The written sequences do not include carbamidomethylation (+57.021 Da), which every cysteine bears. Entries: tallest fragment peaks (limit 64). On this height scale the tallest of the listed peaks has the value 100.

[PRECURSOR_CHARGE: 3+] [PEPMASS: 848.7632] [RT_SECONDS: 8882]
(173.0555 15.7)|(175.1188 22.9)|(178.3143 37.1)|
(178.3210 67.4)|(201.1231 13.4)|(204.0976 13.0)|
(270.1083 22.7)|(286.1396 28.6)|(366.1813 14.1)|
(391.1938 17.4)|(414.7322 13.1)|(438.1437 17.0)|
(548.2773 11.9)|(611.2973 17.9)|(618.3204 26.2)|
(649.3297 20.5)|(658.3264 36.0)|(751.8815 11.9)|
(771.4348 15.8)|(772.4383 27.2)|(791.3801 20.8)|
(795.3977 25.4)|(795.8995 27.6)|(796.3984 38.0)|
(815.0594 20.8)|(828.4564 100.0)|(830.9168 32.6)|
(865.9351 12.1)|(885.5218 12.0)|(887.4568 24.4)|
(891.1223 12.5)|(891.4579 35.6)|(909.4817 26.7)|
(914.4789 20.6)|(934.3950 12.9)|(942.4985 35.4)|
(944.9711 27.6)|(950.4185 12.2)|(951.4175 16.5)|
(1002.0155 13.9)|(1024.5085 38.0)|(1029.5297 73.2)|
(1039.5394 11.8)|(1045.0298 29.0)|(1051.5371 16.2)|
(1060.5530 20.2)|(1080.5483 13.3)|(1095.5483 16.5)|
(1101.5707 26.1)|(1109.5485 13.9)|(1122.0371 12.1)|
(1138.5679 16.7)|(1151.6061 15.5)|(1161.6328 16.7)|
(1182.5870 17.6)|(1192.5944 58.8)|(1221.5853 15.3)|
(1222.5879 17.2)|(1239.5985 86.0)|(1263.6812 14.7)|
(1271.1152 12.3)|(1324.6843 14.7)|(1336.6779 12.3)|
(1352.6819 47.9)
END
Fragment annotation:
| m/z | ion |
|---|---|
| 175.1188 | y1 +R |
| 391.1938 | y3 +TD |
| 618.3204 | y5 +NL |
| 828.4564 | y7 +PI |
| 414.7322 | y7++ |
| 942.4985 | y8 +N |
| 1029.5297 | y9 +S |
| 1192.5944 | y10 +Y |
| 649.3297 | b5 |
| 796.3984 | b6 +F |
| 909.4817 | b7 +I |
| 1024.5085 | b8 +D |
| 1095.5483 | b9 +A |
| 548.2773 | b9++ |
| 1182.5870 | b10 +S |
| 1239.5985 | b11 +G |
| 1352.6819 | b12 +L |
| 751.8815 | y14-H2O++ |
| 865.9351 | y16-H2O++ |
| 1221.5853 | b11-H2O |
| 611.2973 | b11-H2O++ |
| 1324.6843 | a12 |
| 1222.5879 | b11-H2O iso1 |
Top hit: RTLYDFIDASGLYSNPINLTDR
Probability correct: 99%
Modified residues: none
Elemental formula: C113H174N30O37
Calculated mass: 2543.2656 Da
Precursor mass error: +0.8 ppm
Matched intensity: 46%
Backbone bonds with an ion: 14 of 21
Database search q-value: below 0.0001

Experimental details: Conditions of this sample: organism: Homo sapiens; method: Orbitrap Fusion Lumos, trypsin digest, EThcD. The peptides come from proteins digested with trypsin. MS2 fragmentation method: HCD.